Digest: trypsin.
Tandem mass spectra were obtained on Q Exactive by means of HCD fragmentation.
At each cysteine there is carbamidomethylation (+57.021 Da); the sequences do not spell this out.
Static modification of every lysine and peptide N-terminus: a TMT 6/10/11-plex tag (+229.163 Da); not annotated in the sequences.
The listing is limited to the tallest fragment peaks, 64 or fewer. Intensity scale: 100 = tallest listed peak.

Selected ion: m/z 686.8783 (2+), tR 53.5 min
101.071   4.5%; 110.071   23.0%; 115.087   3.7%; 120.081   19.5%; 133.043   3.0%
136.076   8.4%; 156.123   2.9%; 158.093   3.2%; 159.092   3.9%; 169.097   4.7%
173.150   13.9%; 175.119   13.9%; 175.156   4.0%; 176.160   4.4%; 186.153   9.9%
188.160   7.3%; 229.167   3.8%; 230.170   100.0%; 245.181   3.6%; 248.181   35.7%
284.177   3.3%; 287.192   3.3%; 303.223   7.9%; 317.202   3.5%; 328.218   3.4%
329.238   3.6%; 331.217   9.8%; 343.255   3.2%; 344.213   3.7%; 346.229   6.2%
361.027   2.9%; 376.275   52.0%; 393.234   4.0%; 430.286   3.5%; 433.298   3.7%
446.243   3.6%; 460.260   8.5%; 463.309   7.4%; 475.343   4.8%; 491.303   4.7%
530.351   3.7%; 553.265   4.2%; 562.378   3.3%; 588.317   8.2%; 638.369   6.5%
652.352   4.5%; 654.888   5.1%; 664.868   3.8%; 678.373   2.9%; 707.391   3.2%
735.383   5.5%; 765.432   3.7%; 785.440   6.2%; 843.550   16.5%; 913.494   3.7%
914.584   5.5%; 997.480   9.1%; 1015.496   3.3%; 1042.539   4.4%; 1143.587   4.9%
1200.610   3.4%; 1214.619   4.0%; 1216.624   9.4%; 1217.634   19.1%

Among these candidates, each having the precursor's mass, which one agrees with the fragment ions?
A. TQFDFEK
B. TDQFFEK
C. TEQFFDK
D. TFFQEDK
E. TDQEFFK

Candidate C. The matched b and y ions number 4 for A, 5 for B, 11 for C, 5 for D and 5 for E.

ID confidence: confident
Peak labels: 376.275 y1; 491.303 y2; 638.369 y3; 785.440 y4; 913.494 y5; 1042.539 y6; 331.217 b1; 460.260 b2; 588.317 b3; 735.383 b4; 997.480 b6; 303.223 a1; 707.391 a4; 101.071 Q immonium; 120.081 F immonium; 230.170 intact tag